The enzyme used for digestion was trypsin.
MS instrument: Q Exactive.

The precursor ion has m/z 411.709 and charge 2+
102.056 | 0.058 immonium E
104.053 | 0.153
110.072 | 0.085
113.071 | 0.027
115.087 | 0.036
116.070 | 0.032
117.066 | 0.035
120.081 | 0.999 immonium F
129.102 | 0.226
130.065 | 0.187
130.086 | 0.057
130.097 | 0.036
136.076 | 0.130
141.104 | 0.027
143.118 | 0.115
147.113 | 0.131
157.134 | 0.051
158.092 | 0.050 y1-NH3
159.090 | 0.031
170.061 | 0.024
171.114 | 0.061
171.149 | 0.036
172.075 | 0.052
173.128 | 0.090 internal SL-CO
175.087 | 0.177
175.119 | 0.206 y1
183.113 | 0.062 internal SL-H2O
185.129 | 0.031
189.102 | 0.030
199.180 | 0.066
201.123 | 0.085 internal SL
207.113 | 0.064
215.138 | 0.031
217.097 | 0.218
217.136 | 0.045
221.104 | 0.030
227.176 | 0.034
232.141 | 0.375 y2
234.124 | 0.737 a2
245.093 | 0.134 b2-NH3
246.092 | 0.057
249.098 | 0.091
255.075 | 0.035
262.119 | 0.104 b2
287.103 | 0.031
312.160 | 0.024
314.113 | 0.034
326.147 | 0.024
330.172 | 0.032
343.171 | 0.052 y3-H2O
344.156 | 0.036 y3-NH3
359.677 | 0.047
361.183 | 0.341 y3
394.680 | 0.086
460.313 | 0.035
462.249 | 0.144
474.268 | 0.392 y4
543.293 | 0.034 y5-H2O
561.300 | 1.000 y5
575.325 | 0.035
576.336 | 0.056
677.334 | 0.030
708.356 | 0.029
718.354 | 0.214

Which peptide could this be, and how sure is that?
NFSLEGR
Chance of being right: 99%
Alternative assignments: none close

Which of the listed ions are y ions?
y1, y2, y3, y4 and y5.

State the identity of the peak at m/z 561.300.
You are looking at y5 at m/z 561.300, which corresponds to the last 5 residues (SLEGR), charge 1+.